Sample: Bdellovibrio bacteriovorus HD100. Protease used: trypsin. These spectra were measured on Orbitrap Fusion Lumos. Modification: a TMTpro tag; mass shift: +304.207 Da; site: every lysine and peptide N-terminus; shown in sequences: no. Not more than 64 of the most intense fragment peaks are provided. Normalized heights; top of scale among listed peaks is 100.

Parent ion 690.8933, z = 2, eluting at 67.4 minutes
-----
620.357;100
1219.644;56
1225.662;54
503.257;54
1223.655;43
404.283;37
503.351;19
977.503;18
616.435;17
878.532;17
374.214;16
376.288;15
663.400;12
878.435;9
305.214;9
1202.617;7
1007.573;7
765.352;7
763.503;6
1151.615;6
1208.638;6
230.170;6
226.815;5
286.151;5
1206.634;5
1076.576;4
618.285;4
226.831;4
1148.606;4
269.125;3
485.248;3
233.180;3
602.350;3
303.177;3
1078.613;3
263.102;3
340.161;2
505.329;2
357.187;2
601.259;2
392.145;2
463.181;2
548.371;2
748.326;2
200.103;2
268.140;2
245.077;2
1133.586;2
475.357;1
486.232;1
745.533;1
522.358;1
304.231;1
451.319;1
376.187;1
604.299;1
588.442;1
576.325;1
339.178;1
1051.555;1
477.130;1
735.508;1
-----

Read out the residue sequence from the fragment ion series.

A neutral mass of 1379.772 Da follows from the precursor at m/z 690.8933 with charge 2+.

The y series goes from the C-terminus, and its starting value is water plus a proton (19.018):
y2 303.177: +284.159 = tentatively Q + R, order unknown
y3 374.214: +71.037 = A
y4 503.257: +129.043 = E
y5 618.285: +115.028 = D
y6 765.352: +147.067 = F
y7 878.435: +113.083 = L/I
y8 977.503: +99.068 = V
Taking the last y ion from MH+ leaves 403.28 = V with the terminal +304.21

b ions, from the N-terminus, starting at a proton (1.007):
b1 404.283: +403.276 = V with the terminal +304.21
b2 503.351: +99.068 = V
b3 616.435: +113.084 = L/I
b4 763.503: +147.068 = F
b5 878.532: +115.029 = D
b6 1007.573: +129.041 = E
b7 1078.613: +71.040 = A
From the last b ion to the whole peptide (MH+ - H2O): 284.16 = tentatively Q + R, order unknown

The steps fix VVLFDEA[284.159], where a mass stands for residues that they leave open. L stands for leucine or isoleucine, which have the same mass.

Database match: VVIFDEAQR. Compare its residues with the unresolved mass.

284.159 Da is QR, whose residues add up to 284.160.
Whole peptide: calculated 1379.773 Da, measured 1379.772.

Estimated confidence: 99%
Fragment annotation:
200.10,internal AQ
245.08,internal DE
263.10,internal FD
286.15,y2-NH3
303.18,y2
305.21,whole tag
357.19,y3-NH3
374.21,y3
376.19,internal IFD
376.29,a1
392.15,internal FDE
404.28,b1
463.18,internal FDEA
475.36,a2
485.25,y4-H2O
486.23,y4-NH3
503.26,y4
503.35,b2
588.44,a3
601.26,y5-NH3
616.44,b3
618.29,y5
735.51,a4
748.33,y6-NH3
763.50,b4
765.35,y6
878.44,y7
878.53,b5
977.50,y8
1007.57,b6
1078.61,b7